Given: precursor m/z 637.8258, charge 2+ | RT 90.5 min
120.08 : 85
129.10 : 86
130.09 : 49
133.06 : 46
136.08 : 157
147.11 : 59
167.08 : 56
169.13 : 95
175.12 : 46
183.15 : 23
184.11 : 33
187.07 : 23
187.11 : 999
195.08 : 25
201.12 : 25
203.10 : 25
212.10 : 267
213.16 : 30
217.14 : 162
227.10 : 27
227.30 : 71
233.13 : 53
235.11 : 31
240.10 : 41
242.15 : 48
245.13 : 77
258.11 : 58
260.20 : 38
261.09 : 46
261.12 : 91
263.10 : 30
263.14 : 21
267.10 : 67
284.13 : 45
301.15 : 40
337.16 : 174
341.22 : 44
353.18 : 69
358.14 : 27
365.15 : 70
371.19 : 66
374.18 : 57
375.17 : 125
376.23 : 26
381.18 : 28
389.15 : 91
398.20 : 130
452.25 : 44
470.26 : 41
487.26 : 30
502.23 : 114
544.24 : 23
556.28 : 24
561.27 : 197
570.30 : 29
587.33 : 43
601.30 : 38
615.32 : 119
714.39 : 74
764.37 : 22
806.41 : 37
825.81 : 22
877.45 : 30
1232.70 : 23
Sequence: LMEQLVYPNPA
ID confidence: 0.99
PTMs: none
Molecular formula: C58H91N13O17S
Calculated monoisotopic mass: 1273.6377 Da
Bonds covered: 8 of 10
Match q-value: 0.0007
Measured neutral mass: 1273.637 Da
Cleavage: one end was not made by the enzyme
Order taken from the database: L1-M2, P10-A11
Peak identities:
| m/z | ion |
|---|---|
| 187.11 | y2 |
| 212.10 | internal PN |
| 561.27 | y5 |
| 217.14 | a2 |
| 136.08 | Y immonium |
| 398.20 | y4 |
| 375.17 | internal YPN |
| 615.32 | b5 |
| 502.23 | b4 |
| 261.12 | internal YP |
| 389.15 | internal MEQ |
| 245.13 | b2 |
| 714.39 | b6 |
| 353.18 | internal EQL-H2O |
| 371.19 | internal EQL |
| 258.11 | internal EQ |
| 374.18 | b3 |
| 233.13 | internal YP-CO |
| 242.15 | internal QL |
| 261.09 | internal ME |
| 284.13 | y3-NH3 |
| 341.22 | internal QLV |
| 587.33 | a5 |
| 240.10 | internal EQ-H2O |
| 470.26 | internal EQLV |
| 301.15 | y3 |
| 184.11 | internal PN-CO |
| 213.16 | internal LV |
| 877.45 | b7 |
| 381.18 | y4-NH3 |
| 376.23 | internal LVY |
| 544.24 | y5-NH3 |
| 263.14 | internal VY |

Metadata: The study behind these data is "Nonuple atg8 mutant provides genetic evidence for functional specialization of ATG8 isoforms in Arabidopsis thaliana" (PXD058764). Biological source: Arabidopsis thaliana. Seedlings in ½ MS or nitrogen-free ½ MS overnight, 50 µM biotin 1 h; streptavidin pull-down, on-bead trypsin digestion; nanoLC C18 120 min gradient, Orbitrap Exploris 480 DDA with FAIMS (CV −45/−60/−75 V). Conditions of this sample: strain: Col-0; material: seedlings, 7-day-old; extract: streptavidin pull-down of biotinylated proteins, on-bead trypsin digest. Enzymatic digestion was performed using trypsin. Acquired on Orbitrap Exploris 480 with HCD.